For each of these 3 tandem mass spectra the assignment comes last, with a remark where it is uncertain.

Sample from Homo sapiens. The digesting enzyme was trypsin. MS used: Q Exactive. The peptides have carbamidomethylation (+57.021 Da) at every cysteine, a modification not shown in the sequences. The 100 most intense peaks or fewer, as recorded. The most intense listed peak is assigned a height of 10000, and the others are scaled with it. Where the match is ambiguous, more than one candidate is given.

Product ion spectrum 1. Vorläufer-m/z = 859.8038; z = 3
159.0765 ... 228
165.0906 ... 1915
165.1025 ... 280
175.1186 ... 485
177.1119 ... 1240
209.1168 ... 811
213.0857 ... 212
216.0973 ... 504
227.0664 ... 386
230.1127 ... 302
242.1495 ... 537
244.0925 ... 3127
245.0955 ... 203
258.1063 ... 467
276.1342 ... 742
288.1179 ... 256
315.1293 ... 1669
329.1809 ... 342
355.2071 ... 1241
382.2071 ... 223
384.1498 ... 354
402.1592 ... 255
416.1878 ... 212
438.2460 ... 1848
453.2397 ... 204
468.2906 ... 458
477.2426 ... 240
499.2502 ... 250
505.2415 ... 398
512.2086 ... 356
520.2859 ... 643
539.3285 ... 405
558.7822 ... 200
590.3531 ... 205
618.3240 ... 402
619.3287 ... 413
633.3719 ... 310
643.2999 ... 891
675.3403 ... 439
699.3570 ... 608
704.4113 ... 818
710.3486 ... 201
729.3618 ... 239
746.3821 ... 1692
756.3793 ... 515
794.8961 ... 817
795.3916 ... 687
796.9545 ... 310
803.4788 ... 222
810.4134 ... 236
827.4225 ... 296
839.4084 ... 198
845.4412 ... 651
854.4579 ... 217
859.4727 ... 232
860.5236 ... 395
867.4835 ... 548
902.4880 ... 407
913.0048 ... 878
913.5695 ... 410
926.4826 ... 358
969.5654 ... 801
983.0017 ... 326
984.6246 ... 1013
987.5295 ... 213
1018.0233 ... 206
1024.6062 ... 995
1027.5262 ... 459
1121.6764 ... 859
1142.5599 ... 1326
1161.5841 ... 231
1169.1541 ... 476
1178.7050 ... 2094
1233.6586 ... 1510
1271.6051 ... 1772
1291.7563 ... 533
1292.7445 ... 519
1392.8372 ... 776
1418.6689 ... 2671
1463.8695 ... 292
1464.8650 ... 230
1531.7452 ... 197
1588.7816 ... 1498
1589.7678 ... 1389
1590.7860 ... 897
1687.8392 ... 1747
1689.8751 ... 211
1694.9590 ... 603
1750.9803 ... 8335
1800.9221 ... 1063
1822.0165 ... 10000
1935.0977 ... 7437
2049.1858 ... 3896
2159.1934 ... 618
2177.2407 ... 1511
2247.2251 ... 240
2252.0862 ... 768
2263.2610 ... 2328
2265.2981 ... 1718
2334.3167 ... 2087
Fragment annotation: 175.1186 y1+ +R; 913.5695 y8+; 984.6246 y9+ +A; 1121.6764 y10+ +H; 1178.7050 y11+ +G; 1291.7563 y12+ +L; 1392.8372 y13+ +T; 1463.8695 y14+ +A; 796.9545 y15++ +E; 1750.9803 y17+ +GT; 1822.0165 y18+ +A; 1935.0977 y19+ +L; 1024.6062 y20++ +L; 2263.2610 y22+ +SQ; 2334.3167 y23+ +A; 244.0925 b2+ +DQ; 315.1293 b3+ +A; 402.1592 b4+ +S; 643.2999 b6+ +QL; 756.3793 b7+ +L; 827.4225 b8+ +A; 1018.0233 b20++; 867.4835 y17-NH3++; 902.4880 y18-H2O++; 2159.1934 y21-NH3+; 227.0664 b2-NH3+; 384.1498 b4-H2O+; 512.2086 b5-H2O+; 810.4134 b8-NH3+; 216.0973 a2+; 159.0765 int AS; 230.1127 int AGT; 242.1495 int QL; 288.1179 int GTE; 329.1809 int SQL; 245.0955 b2+ isotope; 1464.8650 y14+ isotope
Peptide: DQASQLLAGTEATLGHAK(+27.99)TLLAAIR (low); alternatively DQASQLLAGTEATLGHAKT(+27.99)LLAAIR (very low)

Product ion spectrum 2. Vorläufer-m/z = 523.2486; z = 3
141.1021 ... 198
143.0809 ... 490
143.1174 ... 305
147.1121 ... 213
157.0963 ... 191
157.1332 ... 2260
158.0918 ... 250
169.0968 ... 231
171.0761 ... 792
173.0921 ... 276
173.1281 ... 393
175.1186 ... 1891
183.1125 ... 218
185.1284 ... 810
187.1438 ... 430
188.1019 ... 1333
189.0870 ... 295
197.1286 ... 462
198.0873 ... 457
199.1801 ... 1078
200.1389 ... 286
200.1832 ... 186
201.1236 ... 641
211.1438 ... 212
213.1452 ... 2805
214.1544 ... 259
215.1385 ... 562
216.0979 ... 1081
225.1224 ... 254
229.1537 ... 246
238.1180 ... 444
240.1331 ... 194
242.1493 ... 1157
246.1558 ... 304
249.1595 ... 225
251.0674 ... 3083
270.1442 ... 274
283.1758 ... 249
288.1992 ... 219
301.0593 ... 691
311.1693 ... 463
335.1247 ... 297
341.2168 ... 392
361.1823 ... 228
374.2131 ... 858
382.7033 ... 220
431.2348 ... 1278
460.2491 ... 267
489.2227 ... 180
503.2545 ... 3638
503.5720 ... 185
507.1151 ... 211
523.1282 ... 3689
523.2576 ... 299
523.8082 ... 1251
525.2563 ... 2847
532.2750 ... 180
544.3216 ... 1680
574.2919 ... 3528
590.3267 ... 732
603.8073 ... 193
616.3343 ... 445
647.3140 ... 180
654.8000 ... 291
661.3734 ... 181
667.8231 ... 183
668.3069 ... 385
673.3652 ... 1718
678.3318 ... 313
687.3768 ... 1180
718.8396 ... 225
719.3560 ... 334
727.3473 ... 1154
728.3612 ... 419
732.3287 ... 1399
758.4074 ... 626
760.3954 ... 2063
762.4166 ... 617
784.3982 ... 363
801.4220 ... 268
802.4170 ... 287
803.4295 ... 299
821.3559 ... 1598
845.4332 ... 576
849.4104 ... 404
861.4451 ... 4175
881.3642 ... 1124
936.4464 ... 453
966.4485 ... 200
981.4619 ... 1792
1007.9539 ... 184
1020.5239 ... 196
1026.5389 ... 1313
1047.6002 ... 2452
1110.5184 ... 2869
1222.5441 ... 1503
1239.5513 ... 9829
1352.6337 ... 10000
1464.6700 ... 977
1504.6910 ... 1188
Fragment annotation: 175.1186 y1+ +R; 246.1558 y2+ +A; 374.2131 y3+ +Q; 503.2545 y4+ +E; 574.2919 y5+ +A; 687.3768 y6+ +L; 801.4220 y7+ +N; 1110.5184 y10+ +E(+21.98)TG; 1239.5513 y11+ +E; 1352.6337 y12+ +I; 727.3473 y13++ +T; 216.0979 b2+ +NT; 881.3642 b8+; 158.0918 y1-NH3+; 784.3982 y7-NH3+; 1222.5441 y11-NH3+; 667.8231 y12-H2O++; 668.3069 y12-NH3++; 718.8396 y13-NH3++; 198.0873 b2-H2O+; 311.1693 b3-H2O+; 188.1019 a2+; 157.1332 int LA-CO; 185.1284 int LA; 187.1438 int TI-CO; 197.1286 int TI-H2O; 215.1385 int TI
Peptide: NTIEETGNLAEQAR + a sodium ion in place of a proton (+21.982 Da) (site open) (high)

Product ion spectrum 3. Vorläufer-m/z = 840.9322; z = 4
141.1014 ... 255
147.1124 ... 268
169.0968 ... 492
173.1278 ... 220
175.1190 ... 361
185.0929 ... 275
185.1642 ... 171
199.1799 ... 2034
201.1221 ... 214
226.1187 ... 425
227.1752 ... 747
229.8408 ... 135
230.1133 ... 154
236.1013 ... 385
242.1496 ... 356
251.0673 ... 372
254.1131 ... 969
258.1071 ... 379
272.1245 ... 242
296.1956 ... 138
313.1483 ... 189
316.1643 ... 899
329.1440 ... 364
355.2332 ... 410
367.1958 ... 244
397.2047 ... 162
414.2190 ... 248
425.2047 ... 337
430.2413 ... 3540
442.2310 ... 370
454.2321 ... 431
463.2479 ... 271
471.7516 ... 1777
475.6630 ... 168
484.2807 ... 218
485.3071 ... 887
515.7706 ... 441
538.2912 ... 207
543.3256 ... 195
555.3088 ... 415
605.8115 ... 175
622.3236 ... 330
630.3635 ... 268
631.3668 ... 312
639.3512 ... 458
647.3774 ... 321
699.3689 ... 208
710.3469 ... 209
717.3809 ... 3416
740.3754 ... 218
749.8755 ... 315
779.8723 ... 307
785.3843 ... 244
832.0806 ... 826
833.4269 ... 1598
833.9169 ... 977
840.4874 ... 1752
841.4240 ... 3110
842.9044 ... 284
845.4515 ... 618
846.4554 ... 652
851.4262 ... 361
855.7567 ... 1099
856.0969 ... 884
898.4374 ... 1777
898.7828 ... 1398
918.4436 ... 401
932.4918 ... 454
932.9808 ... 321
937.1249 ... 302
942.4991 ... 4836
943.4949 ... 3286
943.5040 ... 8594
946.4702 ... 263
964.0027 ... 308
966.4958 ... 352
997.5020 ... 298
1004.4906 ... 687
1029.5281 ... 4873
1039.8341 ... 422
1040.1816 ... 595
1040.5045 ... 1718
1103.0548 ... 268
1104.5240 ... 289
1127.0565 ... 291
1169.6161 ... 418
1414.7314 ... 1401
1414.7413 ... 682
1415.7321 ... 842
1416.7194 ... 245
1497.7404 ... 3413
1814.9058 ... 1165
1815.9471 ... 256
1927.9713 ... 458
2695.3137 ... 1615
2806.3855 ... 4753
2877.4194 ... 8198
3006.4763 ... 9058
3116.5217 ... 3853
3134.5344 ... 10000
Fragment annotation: -
Peptide: unknown